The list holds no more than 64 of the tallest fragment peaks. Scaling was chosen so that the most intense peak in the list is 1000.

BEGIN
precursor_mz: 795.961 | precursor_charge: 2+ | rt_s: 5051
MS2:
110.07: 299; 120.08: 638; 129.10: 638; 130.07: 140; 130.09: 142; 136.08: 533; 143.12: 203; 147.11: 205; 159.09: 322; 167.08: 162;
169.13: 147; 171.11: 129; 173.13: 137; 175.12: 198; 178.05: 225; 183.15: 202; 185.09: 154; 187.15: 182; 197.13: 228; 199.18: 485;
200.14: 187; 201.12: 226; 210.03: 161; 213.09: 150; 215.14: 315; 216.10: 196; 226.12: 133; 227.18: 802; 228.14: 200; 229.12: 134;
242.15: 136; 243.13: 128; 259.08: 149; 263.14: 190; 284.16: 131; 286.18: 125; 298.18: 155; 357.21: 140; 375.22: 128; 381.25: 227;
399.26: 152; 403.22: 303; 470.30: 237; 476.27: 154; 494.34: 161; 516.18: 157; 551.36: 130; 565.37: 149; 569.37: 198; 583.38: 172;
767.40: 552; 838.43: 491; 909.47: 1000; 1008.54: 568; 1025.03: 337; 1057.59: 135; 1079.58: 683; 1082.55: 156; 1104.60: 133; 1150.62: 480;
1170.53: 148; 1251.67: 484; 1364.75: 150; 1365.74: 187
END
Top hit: LLLTAAVAAGYATIDK
Confidence in the match: secure, 99%
Mods: none; Molecular formula: C73H123N17O22; Calculated mass: 1589.9029 Da; Bond coverage: 11 of 15; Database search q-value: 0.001; Neutral mass: 1589.907 Da; Order not shown by the fragments: G10-A12, I14-D15
Assignments:
129.10 y1-H2O
130.09 y1-NH3
136.08 Y immonium
143.12 AV-CO internal
147.11 y1
171.11 AV internal
187.15 LT-CO internal
197.13 LT-H2O internal
199.18 a2
201.12 ID-CO internal
215.14 LT internal
227.18 b2
229.12 ID internal
242.15 AAV internal
286.18 LTA internal
357.21 y3-H2O
375.22 y3
399.26 LLTA internal
476.27 y4
494.34 b5-H2O
565.37 b6-H2O
583.38 b6
767.40 y7
838.43 y8
909.47 y9
1008.54 y10
1079.58 y11
1150.62 y12
1251.67 y13
1364.75 y14
1365.74 y14 iso1

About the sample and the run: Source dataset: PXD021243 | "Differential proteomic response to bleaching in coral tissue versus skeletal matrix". The study compares how the proteome of coral tissue and skeletal matrix of Montipora capitata responds to thermal bleaching. Colonies were split into clonal halves kept at ambient (about 25 °C) or raised (about 30 °C) temperature. The runs deposited here are skeletal matrix samples from non-bleached corals. Proteins were subjected to digestion with trypsin. Spectra were recorded on Q Exactive using HCD fragmentation.